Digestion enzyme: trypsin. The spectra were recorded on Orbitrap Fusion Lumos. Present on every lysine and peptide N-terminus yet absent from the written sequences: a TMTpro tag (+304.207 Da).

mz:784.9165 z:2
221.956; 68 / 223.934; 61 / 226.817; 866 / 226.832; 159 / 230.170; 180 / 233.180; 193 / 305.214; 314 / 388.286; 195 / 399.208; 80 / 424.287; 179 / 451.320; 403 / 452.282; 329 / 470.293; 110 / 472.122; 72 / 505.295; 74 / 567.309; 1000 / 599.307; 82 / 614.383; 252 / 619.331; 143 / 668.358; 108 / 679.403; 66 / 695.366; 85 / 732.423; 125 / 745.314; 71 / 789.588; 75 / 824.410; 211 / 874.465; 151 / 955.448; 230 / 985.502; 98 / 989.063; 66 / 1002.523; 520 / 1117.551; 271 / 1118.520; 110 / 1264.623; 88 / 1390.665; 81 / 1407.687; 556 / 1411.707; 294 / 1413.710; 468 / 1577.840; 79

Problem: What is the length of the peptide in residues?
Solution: Residues: 7.

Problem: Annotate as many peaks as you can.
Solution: {"intact tag": 305.214, "a1": 424.287, "y1": 451.320, "b1": 452.282, "b2": 567.309, "y2": 614.383, "b3": 695.366, "b4": 824.410, "y4": 874.465, "b5": 955.448, "y5-NH3": 985.502, "y5": 1002.523, "y6": 1117.551, "b6": 1118.520}

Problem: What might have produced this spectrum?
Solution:
#1 FN(deam)QEMYK (99%)

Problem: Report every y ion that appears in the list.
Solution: y1, y2, y4, y5 and y6.

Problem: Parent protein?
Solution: peptidylprolyl isomerase (ppiD, Q6MRQ5), residues 86 to 92.

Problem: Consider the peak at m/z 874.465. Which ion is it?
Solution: The ion y4 accounts for m/z 874.465: the last 4 residues (EMYK), charge 1+.